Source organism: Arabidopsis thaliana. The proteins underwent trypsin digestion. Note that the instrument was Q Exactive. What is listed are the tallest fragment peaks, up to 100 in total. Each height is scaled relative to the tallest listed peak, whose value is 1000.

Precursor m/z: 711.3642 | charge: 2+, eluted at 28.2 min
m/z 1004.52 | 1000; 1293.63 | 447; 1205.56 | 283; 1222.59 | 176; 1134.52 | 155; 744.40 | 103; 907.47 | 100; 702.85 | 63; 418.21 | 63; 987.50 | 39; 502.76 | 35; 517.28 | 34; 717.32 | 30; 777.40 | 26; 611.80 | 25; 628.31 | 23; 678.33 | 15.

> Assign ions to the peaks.
517.28 -> y(4), 744.40 -> y(6) +VQ, 907.47 -> y(7) +Y, 1004.52 -> y(8) +P, 502.76 -> y(8)++, 1222.59 -> y(9) +W[Dioxidation], 611.80 -> y(9)++, 1293.63 -> y(10) +A, 418.21 -> b(3) +KAW[Dioxidation], 678.33 -> b(5) +PY, 777.40 -> b(6) +V, 1134.52 -> b(9) +QND, 987.50 -> y(8)-NH3, 1205.56 -> y(9)-NH3, 702.85 -> precursor-NH3++, 717.32 -> int PYVQND

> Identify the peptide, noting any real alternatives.
KAW[Dioxidation]PYVQNDLR
Probability: 90%

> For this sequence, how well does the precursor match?
The expected m/z is 711.3622, making the error +2.8 ppm.

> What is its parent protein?
Oxygen-evolving enhancer protein 3-1, chloroplastic (PSBQ1, Q9XFT3), residues 144 to 154; number of other genes with the same peptide: 5.

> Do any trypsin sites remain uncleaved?
Yes, 1; the enzyme did not cut after K1.